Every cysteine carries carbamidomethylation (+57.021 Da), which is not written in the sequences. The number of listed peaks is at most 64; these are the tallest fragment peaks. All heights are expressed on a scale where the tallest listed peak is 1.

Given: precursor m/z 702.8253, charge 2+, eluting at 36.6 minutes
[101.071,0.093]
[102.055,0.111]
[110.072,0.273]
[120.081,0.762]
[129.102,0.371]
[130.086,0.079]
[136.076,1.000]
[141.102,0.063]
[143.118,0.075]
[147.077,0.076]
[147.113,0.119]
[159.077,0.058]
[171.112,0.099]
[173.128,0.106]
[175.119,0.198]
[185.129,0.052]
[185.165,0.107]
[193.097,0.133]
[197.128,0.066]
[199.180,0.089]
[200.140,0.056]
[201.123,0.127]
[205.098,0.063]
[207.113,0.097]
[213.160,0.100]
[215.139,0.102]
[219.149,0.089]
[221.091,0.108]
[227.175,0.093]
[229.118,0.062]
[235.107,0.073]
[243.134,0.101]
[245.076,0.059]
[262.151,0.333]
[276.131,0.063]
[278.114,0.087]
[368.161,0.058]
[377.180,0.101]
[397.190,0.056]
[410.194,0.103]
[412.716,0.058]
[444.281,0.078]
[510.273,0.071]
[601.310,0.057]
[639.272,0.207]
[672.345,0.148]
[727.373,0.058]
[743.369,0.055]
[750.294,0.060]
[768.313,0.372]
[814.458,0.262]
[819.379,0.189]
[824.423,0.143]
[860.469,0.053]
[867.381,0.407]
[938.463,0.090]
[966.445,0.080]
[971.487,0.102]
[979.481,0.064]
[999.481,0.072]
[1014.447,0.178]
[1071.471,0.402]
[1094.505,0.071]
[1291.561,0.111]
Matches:
1. LGYGFVEFDDSR	99%
PTMs: none | Calculated mass: 1403.6357 Da | Bond coverage: 10 of 11 | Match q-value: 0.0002 | Observed mass: 1403.636 Da | Residues whose order the peaks leave open: F8-D9
Fragment matches:
y1+	175.119
y2+	262.151
y3+	377.180
y5+	639.272
y6+	768.313
y7+	867.381
y8+	1014.447
y9+	1071.471
y11+	1291.561
b2+	171.112
a2+	143.118
int(GY-CO)	193.097
int(VE-CO)	201.123
int(GF)	205.098
int(GY)	221.091
int(VE)	229.118
int(GYG)	278.114
int(YGF)	368.161
Imm-E	102.055
Imm-F	120.081
Imm-Y	136.076

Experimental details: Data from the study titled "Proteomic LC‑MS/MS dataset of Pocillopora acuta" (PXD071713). The biological source of the sample is Pocillopora acuta. Sample conditions: material: whole larvae (pool of 10); time: planula larva. Digest: trypsin. Data were collected with HCD fragmentation on Q Exactive HF.